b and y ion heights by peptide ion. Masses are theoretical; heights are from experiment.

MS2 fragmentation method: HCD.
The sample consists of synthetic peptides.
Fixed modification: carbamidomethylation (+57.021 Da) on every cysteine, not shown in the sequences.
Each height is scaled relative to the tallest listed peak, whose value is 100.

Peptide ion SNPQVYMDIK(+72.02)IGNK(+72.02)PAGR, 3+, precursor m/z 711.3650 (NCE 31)
175.119 7 y1+
200.619 3 y4++
202.082 19 b2+
232.140 16 y2+
299.135 2 b3+
357.698 1 y6++
386.209 4 y7++
400.230 48 y4+
427.194 12 b4+
442.751 5 y8++
526.262 13 b5+
542.809 5 y9++
599.351 1 y10++
600.346 10 y5+
681.342 4 b11++
689.325 19 b6+
714.389 24 y6+
771.411 100 y7+
884.495 57 y8+
935.393 2 b8+
966.006 2 y16++
1048.477 8 b9+
1084.611 16 y9+
1248.593 1 b10+
1312.722 1 y11+
1443.762 3 y12+

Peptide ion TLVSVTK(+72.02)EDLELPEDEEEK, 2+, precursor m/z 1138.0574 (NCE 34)
147.113 3 y1+
215.139 3 b2+
276.155 5 y2+
314.207 2 b3+
401.239 2 b4+
405.198 3 y3+
534.241 6 y4+
649.268 12 y5+
778.310 2 y6+
875.363 100 y7+
988.447 29 y8+
1117.490 14 y9+
1230.574 6 y10+

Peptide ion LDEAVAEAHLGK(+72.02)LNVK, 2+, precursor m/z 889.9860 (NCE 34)
147.113 37 y1+
229.118 85 b2+
246.181 18 y2+
358.161 70 b3+
360.224 26 y3+
429.198 98 b4+
473.308 14 y4+
490.798 7 y8++
528.266 17 b5+
599.304 11 b6+
626.356 18 y11++
673.424 11 y5+
675.891 9 y12++
711.409 11 y13++
728.346 6 b7+
730.446 71 y6+
775.930 8 y14++
799.383 11 b8+
843.530 53 y7+
936.442 19 b9+
980.589 71 y8+
1049.526 17 b10+
1051.626 48 y9+
1180.668 38 y10+
1251.706 100 y11+
1306.664 24 b12+
1350.774 26 y12+
1419.748 6 b13+
1421.811 12 y13+
1533.791 9 b14+